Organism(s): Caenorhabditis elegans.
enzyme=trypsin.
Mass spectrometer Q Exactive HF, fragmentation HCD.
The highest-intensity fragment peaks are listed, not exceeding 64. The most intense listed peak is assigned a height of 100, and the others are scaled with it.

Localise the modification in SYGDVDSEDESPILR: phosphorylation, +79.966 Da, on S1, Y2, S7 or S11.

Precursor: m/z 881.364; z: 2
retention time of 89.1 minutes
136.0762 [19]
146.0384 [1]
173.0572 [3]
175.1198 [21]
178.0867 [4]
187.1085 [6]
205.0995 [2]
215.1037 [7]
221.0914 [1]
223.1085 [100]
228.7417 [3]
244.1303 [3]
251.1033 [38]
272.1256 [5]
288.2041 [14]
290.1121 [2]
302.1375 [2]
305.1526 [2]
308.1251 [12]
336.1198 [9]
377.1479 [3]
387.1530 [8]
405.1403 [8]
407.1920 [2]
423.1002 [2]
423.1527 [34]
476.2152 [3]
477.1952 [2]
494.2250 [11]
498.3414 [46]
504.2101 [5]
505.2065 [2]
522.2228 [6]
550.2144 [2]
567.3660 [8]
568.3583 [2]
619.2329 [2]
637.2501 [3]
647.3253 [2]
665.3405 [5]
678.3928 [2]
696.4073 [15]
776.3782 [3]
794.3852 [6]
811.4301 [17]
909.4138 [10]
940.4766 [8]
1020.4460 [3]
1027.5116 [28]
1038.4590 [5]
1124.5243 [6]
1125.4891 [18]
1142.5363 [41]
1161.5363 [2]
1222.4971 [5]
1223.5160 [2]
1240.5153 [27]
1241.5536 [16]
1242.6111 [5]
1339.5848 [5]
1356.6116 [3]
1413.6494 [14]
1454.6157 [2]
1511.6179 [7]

Localized to S11: SYGDVDSEDES(+79.97)PILR. With the modification on S11 there is a fit to y6 at 794.3852, y7 at 909.4138 and y8 at 1038.4590; with it on S7 there is not. On the basis of b2 at 251.1033, b4 at 423.1527 and y10 at 1240.5153, the site that fits is S11, not Y2. Ion(s) b2 at 251.1033, b4 at 423.1527 and y10 at 1240.5153: match for S11, no match for S1.

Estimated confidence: near certain
Identified fragments: {"175.12": "y1", "288.20": "y2", "498.34": "y4", "665.34": "y5", "794.39": "y6", "909.41": "y7", "1038.46": "y8", "1125.49": "y9", "1240.52": "y10", "1339.58": "y11", "1454.62": "y12", "251.10": "b2", "308.13": "b3", "423.15": "b4", "522.22": "b5", "637.25": "b6", "567.37": "y5-H3PO4", "647.33": "y5-H2O", "696.41": "y6-H3PO4", "776.38": "y6-H2O", "811.43": "y7-H3PO4", "940.48": "y8-H3PO4", "1020.45": "y8-H2O", "1027.51": "y9-H3PO4", "1142.54": "y10-H3PO4", "1222.50": "y10-H2O", "1413.65": "y13-H3PO4", "290.11": "b3-H2O", "405.14": "b4-H2O", "504.21": "b5-H2O", "619.23": "b6-H2O", "223.11": "a2", "494.23": "a5", "173.06": "internal GD", "187.11": "internal DV-CO", "215.10": "internal DV", "221.09": "internal YG", "272.13": "internal GDV", "302.14": "internal VDS", "336.12": "internal YGD", "387.15": "internal GDVD", "136.08": "imm Y"}